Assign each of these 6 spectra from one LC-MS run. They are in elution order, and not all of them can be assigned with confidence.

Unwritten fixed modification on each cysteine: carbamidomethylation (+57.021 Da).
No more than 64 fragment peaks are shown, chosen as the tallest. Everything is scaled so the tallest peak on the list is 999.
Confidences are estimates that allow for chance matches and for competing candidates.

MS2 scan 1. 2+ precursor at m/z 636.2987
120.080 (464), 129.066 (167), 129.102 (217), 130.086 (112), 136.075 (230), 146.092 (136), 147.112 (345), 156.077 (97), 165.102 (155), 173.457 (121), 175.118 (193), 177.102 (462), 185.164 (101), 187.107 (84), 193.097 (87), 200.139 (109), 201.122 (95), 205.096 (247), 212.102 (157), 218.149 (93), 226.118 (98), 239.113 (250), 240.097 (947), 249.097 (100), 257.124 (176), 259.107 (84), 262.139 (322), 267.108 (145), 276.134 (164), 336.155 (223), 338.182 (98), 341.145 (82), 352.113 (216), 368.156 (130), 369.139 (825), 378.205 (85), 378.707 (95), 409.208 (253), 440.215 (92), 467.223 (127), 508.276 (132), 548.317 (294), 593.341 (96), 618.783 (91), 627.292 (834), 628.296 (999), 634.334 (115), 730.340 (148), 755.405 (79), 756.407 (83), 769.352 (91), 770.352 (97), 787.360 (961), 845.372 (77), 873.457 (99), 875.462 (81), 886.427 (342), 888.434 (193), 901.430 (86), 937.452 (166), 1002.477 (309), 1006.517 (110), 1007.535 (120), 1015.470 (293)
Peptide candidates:
* QQEVGTGYFDK | 99%
Ion assignments:
120.080 imm. F
129.102 y1-18
130.086 y1-17
136.075 imm. Y
147.112 y1
239.113 b2-18
240.097 b2-17
257.124 b2
262.139 y2
368.156 b3-18
369.139 b3-17
409.208 y3
467.223 b4-18
627.292 precursor-18^2
730.340 y6
769.352 y7-18
787.360 y7
845.372 b8-18
886.427 y8
1015.470 y9

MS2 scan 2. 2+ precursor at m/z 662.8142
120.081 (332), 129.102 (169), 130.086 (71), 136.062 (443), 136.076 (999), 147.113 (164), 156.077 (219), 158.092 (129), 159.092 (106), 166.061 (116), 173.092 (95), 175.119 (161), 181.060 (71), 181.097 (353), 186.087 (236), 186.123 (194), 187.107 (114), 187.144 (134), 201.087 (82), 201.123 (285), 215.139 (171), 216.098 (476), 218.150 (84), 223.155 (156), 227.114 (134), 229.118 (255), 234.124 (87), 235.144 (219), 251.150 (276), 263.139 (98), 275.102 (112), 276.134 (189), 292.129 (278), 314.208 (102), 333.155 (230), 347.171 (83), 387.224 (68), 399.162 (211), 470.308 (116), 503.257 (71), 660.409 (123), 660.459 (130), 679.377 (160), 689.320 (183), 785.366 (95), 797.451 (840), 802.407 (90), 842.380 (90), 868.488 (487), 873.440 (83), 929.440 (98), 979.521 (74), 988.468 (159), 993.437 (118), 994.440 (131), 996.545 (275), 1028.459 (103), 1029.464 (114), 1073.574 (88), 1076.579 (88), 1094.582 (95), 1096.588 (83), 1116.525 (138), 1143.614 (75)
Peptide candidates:
* SQLPGMVEDAM(ox)K isolated at M+3 | 25%
* SQLPGM(ox)VEDAMK isolated at M+3 | 20%
Ion assignments, taking the likeliest candidate:
129.102 y1-18
130.086 y1-17
147.113 y1
216.098 b2
929.440 y9-64
993.437 y9
994.440 y9+i
1028.459 b10
1029.464 b10+i

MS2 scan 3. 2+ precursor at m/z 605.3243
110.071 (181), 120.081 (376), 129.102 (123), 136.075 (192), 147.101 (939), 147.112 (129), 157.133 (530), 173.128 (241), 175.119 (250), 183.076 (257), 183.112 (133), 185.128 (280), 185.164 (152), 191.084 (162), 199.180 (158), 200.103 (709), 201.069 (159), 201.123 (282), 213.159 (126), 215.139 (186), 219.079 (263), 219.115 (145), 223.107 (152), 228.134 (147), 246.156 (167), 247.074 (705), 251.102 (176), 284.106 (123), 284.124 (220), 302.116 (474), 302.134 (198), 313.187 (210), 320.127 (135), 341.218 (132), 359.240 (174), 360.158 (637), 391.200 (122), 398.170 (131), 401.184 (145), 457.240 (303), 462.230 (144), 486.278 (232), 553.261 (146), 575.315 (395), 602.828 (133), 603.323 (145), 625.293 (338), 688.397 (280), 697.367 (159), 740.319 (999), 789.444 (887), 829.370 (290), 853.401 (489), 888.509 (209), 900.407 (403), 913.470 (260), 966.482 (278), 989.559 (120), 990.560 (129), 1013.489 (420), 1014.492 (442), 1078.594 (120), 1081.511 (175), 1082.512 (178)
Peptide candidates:
* MSTVTITDLAR isolated at M+2 | 99%
Ion assignments:
175.119 y1
191.084 a2
201.069 b2-18
219.079 b2
246.156 y2
302.116 b3-18
320.127 b3
359.240 y3
401.184 b4-18
457.240 y4-17
486.278 y9-18^2
575.315 y5
688.397 y6
789.444 y7
888.509 y8
989.559 y9
990.560 y9+i

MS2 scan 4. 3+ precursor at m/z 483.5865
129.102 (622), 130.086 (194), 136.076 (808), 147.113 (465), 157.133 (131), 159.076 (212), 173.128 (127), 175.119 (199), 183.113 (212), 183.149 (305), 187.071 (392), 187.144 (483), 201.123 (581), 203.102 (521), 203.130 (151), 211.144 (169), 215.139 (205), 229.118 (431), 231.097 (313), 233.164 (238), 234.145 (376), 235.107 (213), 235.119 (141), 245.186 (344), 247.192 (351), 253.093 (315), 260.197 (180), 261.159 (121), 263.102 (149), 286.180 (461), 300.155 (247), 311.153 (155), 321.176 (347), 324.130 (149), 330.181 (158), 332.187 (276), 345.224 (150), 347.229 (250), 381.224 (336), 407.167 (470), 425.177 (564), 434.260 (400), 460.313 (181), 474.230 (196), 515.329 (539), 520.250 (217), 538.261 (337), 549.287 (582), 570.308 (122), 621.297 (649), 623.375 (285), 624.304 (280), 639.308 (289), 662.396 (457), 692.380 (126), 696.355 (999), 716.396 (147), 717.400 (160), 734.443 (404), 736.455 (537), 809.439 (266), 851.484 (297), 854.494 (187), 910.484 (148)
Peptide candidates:
* HDATITLFDLSSK isolated at M+1 | 99%
Ion assignments:
129.102 y1-18
130.086 y1-17
147.113 y1
234.145 y2
253.093 b2
311.153 b6-18^2
321.176 y3
324.130 b3
407.167 b4-18
425.177 b4
434.260 y4
520.250 b5-18
538.261 b5
549.287 y5
621.297 b6-18
639.308 b6
696.355 y6
809.439 y7
910.484 y8

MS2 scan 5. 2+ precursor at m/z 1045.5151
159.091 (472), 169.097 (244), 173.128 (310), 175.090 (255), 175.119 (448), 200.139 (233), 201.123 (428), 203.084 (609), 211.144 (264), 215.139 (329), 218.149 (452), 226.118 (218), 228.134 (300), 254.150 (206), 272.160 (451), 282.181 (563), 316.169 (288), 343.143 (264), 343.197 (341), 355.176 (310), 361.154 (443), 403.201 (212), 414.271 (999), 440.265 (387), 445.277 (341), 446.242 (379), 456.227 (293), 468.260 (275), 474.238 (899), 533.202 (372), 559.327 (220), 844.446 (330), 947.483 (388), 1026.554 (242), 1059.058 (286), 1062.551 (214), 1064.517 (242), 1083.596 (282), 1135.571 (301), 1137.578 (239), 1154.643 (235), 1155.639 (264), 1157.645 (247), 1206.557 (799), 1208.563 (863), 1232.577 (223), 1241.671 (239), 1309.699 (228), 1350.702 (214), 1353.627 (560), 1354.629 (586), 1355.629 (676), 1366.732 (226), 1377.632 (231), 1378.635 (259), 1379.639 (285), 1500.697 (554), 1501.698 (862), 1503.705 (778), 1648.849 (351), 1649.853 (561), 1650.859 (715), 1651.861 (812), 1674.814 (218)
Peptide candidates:
* MAITGIFFGSDTGNTENIAK isolated at M+3 | 90%
Ion assignments:
175.090 a2
200.139 y2-18
201.123 y2-17
203.084 b2
218.149 y2
254.150 internal ITG-18
272.160 internal ITG
316.169 b3
343.197 internal AITG
445.277 y4
446.242 a5
456.227 b5-18
474.238 b5
947.483 y9
1206.557 y12
1353.627 y13
1354.629 y13+i
1355.629 y13+2i
1500.697 y14
1501.698 y14+i

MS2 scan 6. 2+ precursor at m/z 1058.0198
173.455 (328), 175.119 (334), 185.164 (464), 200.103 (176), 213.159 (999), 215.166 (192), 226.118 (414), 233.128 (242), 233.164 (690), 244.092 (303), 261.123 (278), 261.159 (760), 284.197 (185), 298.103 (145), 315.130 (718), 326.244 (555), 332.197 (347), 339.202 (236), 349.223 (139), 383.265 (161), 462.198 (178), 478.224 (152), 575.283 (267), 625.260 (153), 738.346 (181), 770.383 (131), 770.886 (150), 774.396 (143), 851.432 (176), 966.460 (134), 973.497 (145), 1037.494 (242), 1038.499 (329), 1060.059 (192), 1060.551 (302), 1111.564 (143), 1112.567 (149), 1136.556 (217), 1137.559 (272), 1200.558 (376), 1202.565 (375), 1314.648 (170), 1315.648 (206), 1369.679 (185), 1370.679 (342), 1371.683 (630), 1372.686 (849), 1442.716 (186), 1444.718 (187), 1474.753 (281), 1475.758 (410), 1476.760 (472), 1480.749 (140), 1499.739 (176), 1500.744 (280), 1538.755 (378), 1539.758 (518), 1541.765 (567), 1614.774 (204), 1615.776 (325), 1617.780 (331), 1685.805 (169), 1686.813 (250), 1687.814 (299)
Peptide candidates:
* LFAQDPQLYADIIM(ox)SSER isolated at M+2 | 99%
Ion assignments:
175.119 y1
233.164 a2
261.159 b2
315.130 internal AQD
332.197 b3
339.202 internal PQL
462.198 internal FAQD
478.224 y4
575.283 b5
625.260 y5
738.346 y6
851.432 y7
966.460 y8
973.497 y9-64
1037.494 y9
1038.499 y9+i
1136.556 y10-64
1137.559 y10-64+i
1200.558 y10
1474.753 y13-64
1475.758 y13-64+i
1476.760 y13-64+2i
1538.755 y13
1539.758 y13+i

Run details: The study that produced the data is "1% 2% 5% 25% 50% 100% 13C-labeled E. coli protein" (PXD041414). The sample originates from Escherichia coli. Experimental condition: material: cells; medium: M9 minimal medium with glucose; extract: TCA-acetone protein extract, FASP tryptic digest; treatment: 13C-glucose labelling; dose: 5% 13C atom abundance. The protease used was trypsin. MS instrument: Orbitrap Fusion | fragmentation: HCD.